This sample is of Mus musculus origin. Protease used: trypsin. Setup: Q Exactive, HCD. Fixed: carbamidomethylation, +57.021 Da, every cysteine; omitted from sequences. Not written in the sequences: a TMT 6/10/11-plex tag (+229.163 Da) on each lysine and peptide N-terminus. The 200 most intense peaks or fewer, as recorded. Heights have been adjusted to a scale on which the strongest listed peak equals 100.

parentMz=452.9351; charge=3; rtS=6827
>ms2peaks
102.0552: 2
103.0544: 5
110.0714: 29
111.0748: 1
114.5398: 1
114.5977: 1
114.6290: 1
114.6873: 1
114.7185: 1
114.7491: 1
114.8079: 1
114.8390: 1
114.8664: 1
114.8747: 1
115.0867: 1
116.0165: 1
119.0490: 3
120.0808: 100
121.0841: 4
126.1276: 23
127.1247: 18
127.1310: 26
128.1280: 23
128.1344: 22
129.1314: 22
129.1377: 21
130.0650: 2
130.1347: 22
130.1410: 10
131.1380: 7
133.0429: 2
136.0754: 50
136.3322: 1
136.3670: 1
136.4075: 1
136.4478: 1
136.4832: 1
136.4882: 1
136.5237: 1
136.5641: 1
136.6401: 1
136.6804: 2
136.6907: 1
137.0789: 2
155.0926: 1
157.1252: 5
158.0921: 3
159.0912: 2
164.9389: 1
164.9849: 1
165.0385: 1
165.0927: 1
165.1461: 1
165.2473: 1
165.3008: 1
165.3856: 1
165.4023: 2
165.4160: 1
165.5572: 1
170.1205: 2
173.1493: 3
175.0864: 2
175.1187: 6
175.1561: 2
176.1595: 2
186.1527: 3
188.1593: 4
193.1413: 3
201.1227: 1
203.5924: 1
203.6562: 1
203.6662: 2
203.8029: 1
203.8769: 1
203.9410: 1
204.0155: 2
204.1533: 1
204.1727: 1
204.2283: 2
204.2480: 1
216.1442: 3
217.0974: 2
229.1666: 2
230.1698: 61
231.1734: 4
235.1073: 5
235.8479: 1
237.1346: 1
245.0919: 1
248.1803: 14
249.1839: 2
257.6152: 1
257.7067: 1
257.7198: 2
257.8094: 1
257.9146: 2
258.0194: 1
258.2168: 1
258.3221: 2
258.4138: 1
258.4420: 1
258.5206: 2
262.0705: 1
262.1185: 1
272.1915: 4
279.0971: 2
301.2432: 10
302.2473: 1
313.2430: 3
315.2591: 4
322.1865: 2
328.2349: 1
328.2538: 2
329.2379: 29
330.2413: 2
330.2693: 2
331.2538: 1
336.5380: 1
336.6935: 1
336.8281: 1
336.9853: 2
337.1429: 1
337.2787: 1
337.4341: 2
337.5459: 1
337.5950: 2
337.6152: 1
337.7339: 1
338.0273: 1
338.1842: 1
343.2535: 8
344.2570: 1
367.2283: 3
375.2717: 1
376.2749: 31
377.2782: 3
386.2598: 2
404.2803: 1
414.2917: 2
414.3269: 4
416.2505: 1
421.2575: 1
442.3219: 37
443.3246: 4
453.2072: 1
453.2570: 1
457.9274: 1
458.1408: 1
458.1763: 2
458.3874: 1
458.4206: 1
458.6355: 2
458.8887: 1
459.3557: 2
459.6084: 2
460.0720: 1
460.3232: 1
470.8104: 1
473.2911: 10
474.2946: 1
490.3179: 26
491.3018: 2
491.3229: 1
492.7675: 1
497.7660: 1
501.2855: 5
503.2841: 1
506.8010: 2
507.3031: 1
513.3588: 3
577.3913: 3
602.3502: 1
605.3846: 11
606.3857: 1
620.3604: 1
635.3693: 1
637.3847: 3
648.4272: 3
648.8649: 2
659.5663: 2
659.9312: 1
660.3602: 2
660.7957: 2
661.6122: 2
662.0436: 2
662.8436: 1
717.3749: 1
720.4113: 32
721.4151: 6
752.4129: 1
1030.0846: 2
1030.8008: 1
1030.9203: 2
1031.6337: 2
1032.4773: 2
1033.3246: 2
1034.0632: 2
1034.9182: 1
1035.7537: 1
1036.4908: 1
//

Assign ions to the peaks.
{"376.27": "y1 +K", "490.32": "y2 +N", "637.38": "y3 +F", "752.41": "y4 +D", "329.24": "b1 +V", "442.32": "b2 +L", "605.38": "b3 +Y", "720.41": "b4 +D", "473.29": "y2-NH3", "620.36": "y3-NH3", "301.24": "a1", "414.33": "a2", "577.39": "a3", "262.12": "internal FN", "279.10": "internal YD", "120.08": "Imm-F", "136.08": "Imm-Y", "230.17": "tag ion", "126.13": "reporter", "127.12": "reporter", "127.13": "reporter", "128.13": "reporter", "128.13": "reporter", "129.13": "reporter", "129.14": "reporter", "130.13": "reporter", "130.14": "reporter", "131.14": "reporter", "121.08": "Imm-F M+1", "231.17": "tag ion M+1", "302.25": "a1 M+1", "330.24": "b1 M+1", "377.28": "y1 M+1", "443.32": "b2 M+1", "474.29": "y2-NH3 M+1", "491.32": "y2 M+1", "606.39": "b3 M+1", "721.42": "b4 M+1"}

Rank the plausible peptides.
VLYDFNK [0.98]

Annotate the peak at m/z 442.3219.
The annotation at m/z 442.3219 is b2, which stands for the first 2 residues (VL), charge 1+.

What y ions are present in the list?
y1, y2, y3 and y4.

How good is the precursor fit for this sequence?
theoretical_mz=452.9358; error=-1.5 ppm.